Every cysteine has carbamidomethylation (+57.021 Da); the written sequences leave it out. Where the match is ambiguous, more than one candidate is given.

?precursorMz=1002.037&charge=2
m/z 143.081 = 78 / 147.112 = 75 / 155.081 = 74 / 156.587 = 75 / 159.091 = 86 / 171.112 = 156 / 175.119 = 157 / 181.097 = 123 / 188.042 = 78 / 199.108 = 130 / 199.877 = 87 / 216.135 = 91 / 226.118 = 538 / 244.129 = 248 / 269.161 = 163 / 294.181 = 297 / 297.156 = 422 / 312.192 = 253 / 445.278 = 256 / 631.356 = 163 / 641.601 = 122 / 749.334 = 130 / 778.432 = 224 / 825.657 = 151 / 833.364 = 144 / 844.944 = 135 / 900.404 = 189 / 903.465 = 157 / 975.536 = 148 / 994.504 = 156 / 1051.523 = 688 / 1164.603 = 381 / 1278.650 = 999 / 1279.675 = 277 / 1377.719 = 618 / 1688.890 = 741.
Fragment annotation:
y1 +K 147.112
y4 +GQI 445.278
y5 +W 631.356
y6 +F 778.432
y8 +TD 994.504
y9 +G 1051.523
y10 +L 1164.603
y11 +N 1278.650
y12 +V 1377.719
y15 +PTL 1688.890
y15++ 844.944
b2 +AA 143.081
b3 +T 244.129
b3-H2O 226.118
b4-H2O 297.156
a3 216.135
int. LG 171.112
int. PT-H2O 181.097
int. PT 199.108
int. PTL-H2O 294.181
int. PTL 312.192
imm(W) 159.091
Leading candidate: AATAPTLVNLGTDFWGQIK
ID confidence: confident
Chemical formula: C92H143N23O27
Theoretical neutral mass: 2002.0524 Da
Matched intensity: 78%
Bond coverage: 12 of 18
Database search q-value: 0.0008
Species: Pseudoramibacter alactolyticus

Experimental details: The study's record names Anaerostipes caccae and Pseudoramibacter alactolyticus. Experimental condition: material: cells; time: mid-exponential phase. Protease for the digest: trypsin. Tandem mass spectra were obtained on Q Exactive by means of HCD fragmentation.